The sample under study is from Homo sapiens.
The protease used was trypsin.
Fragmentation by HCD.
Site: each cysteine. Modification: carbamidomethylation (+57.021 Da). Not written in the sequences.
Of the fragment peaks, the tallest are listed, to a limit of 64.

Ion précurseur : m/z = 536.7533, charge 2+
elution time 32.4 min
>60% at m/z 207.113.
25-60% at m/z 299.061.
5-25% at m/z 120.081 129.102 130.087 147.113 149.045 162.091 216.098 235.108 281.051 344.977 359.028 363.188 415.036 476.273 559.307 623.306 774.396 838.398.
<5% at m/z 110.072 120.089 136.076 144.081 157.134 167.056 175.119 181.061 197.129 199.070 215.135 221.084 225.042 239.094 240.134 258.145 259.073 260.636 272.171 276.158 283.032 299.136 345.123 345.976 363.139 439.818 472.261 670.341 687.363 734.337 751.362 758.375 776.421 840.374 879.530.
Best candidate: SFSQM(+15.99)ISEK
Certainty: very high
Monoisotopic mass: 1071.4907 Da; Error: +1.3 ppm; Matched intensity: 61%; Bond coverage: 7 of 8; Protein's organism: Homo sapiens
Labelled peaks:
207.11 → a2
120.08 → imm(F)
774.40 → y7-CH4SO
838.40 → y7
363.19 → y3
129.10 → y1-H2O
235.11 → b2
147.11 → y1
476.27 → y4
623.31 → y5
130.09 → y1-NH3
216.10 → SQ internal
559.31 → y5-CH4SO
258.15 → y2-H2O
751.36 → y6
734.34 → y6-NH3
687.36 → y6-CH4SO
276.16 → y2